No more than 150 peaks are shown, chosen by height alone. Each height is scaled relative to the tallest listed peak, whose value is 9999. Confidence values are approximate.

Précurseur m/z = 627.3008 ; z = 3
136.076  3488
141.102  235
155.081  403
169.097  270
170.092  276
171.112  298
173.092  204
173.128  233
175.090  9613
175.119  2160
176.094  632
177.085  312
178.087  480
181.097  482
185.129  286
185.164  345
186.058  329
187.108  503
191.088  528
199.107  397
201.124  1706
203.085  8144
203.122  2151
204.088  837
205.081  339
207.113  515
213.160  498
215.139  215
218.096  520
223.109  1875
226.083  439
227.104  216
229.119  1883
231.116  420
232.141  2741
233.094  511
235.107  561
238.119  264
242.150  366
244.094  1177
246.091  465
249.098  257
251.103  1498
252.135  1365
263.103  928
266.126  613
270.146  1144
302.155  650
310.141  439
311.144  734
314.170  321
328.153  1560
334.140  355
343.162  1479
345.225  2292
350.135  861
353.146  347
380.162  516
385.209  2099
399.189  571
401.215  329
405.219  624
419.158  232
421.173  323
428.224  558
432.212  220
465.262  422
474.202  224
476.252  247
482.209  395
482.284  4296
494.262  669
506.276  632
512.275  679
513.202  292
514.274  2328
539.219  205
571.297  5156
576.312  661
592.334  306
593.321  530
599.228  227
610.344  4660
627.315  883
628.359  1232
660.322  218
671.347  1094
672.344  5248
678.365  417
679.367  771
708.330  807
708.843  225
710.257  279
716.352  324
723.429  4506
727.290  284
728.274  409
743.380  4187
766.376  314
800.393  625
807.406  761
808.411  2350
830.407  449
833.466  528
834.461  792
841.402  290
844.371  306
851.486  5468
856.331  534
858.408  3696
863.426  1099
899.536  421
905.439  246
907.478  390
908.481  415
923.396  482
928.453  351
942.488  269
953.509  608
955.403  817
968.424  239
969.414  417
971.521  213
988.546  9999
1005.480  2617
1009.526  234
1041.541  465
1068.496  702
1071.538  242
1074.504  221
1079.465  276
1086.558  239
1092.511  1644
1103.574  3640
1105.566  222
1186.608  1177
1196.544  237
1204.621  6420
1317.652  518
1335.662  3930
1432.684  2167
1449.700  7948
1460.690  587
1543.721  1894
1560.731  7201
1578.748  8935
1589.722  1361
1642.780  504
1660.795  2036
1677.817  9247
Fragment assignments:
175.119 y1
232.141 y2
345.225 y3
482.284 y4
610.344 y5
723.429 y6
851.486 y7
988.546 y8
1103.574 y9
1204.621 y10
1335.662 y11
1449.700 y12
1578.748 y13
1677.817 y14
203.085 b2
302.155 b3
465.262 y4-NH3
593.321 y5-NH3
834.461 y7-NH3
971.521 y8-NH3
1186.608 y10-H2O
1317.652 y11-H2O
1432.684 y12-NH3
716.352 y12-H2O²⁺
1560.731 y13-H2O
1660.795 y14-NH3
830.407 y14-H2O²⁺
175.090 a2
171.112 LG internal
201.124 VE-CO internal
203.122 MV-CO internal
218.096 NM-CO internal
226.083 EN-H2O internal
229.119 VE internal
231.116 MV internal
233.094 MT internal
242.150 QI internal
244.094 EN internal
246.091 NM internal
266.126 HQ internal
343.162 VEN internal
474.202 MVEN internal
176.094 a2 M+1
204.088 b2 M+1
Matches:
- AMVENMTDHQIQHLGR 99%
Modifications: none
Molecular formula: C77H126N26O25S2
Theoretical neutral mass: 1878.8829 Da
Protein: Pyruvate dehydrogenase E1 component (aceE1, A0ABY3Z6V9)
Residues: 361-376
Species: Streptomyces rimosus
Precursor neutral mass: 1878.881 Da
Residues the ladder does not order: A1-M2

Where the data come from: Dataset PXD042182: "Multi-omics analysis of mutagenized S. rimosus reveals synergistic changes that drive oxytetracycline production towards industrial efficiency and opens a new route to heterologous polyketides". Origin (species): Streptomyces rimosus subsp. rimosus. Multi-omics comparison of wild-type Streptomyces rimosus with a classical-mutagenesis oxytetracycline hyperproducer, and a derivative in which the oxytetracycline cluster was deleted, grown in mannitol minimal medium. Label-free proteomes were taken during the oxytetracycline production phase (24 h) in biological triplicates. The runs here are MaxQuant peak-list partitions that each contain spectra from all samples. Sample conditions: material: cells. Proteins were proteolysed with trypsin. Instrument = Q Exactive HF. Charge deconvolution was applied to those fragments whose charge was readable.